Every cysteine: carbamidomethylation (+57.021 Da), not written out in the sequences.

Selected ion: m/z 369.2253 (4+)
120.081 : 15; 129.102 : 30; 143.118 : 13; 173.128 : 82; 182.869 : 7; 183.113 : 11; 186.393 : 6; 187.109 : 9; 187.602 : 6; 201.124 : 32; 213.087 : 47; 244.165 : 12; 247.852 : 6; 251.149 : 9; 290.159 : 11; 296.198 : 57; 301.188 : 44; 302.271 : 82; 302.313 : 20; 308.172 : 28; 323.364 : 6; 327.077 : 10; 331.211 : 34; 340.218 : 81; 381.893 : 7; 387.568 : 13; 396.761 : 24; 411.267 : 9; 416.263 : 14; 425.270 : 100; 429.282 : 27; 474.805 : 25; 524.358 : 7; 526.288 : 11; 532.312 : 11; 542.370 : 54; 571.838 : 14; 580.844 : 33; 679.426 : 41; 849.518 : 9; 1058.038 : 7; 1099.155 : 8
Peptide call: ISIPDVGLHLKGPK (almost certain, 99%)
Theoretical neutral mass: 1472.8715 Da; Precursor mass error: +0.4 ppm; Matched intensity: 75%; Cleavages seen: 11 of 13; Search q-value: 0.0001; Taxon: Homo sapiens
Marked peaks: 244.165 is y2, 301.188 is y3, 429.282 is y4, 542.370 is y5, 679.426 is y6, 340.218 is y6^2, 396.761 is y7^2, 849.518 is y8, 425.270 is y8^2, 474.805 is y9^2, 532.312 is y10^2, 580.844 is y11^2, 387.568 is y11^3, 201.124 is b2, 411.267 is b4, 526.288 is b5, 129.102 is y1-18, 571.838 is y11-18^2, 183.113 is b2-18, 296.198 is b3-18, 173.128 is a2, 213.087 is int PD, 251.149 is int LH, 308.172 is int GLH

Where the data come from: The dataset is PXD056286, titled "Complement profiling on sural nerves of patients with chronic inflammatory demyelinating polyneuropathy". Organism of origin: Homo sapiens. Experimental condition: material: sural nerve. The digestion used trypsin. Spectra were recorded on Q Exactive HF using HCD fragmentation.